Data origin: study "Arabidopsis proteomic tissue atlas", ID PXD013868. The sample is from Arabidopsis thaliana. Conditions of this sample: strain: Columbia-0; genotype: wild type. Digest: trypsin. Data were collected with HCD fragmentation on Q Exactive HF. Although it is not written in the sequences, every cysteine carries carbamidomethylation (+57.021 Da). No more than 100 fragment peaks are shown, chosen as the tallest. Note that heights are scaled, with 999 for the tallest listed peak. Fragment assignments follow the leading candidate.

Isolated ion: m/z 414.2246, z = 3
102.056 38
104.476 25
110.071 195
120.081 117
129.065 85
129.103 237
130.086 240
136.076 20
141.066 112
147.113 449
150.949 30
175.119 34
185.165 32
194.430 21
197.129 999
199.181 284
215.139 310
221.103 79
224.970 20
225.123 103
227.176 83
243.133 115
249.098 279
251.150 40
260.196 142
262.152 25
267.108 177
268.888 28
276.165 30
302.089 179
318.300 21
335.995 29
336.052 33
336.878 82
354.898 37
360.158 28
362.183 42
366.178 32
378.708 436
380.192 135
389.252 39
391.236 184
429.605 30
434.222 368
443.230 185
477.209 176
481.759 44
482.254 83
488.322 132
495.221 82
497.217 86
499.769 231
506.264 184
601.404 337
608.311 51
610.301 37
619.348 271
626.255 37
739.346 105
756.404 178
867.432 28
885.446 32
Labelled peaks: 147.113 (y1), 260.196 (y2), 391.236 (y3), 506.264 (y4), 619.348 (y5), 756.404 (y6), 378.708 (y6++), 885.446 (y7), 443.230 (y7++), 499.769 (y8++), 243.133 (b2), 129.103 (y1-H2O), 130.086 (y1-NH3), 867.432 (y7-H2O), 434.222 (y7-H2O++), 225.123 (b2-H2O), 102.056 (a1), 215.139 (a2), 199.181 (int LL-CO), 227.176 (int LL), 249.098 (int EH-H2O), 251.150 (int HI), 267.108 (int EH), 360.158 (int IDM), 362.183 (int LEH-H2O), 366.178 (int HID), 380.192 (int LEH), 495.221 (int EHID), 497.217 (int HIDM), 110.071 (imm(H))
Match: ELLEHIDMLK [confident, 99%]
Modified residues: none
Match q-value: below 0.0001